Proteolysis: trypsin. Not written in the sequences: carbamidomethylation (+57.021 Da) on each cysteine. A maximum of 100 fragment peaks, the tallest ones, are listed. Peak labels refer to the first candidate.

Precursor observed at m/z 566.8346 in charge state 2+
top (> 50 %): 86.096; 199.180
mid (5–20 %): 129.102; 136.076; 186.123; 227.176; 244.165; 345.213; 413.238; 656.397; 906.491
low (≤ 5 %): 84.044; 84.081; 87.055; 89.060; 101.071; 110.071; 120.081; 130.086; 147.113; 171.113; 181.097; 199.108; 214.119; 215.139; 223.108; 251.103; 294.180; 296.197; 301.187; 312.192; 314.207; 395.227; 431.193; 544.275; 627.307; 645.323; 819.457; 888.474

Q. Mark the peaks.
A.
imm K-NH3: 84.08
imm L/I: 86.10
y1-H2O: 129.10
y1-NH3: 130.09
imm Y: 136.08
y1: 147.11
int PT-CO: 171.11
int PT-H2O: 181.10
int PT: 199.11
a2: 199.18
int TI: 215.14
int SY-CO: 223.11
b2: 227.18
y2: 244.17
int SY: 251.10
int PTI-H2O: 294.18
b3-H2O: 296.20
int PTI: 312.19
b3: 314.21
y3: 345.21
int PTIT: 413.24
y6: 656.40
y7: 819.46
y8-H2O: 888.47
y8: 906.49

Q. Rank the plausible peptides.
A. LISYPTITPK
Certainty: confident, 99%

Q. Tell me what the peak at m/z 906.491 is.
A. Peak m/z 906.491 -> y8: the last 8 residues (SYPTITPK), charge 1+.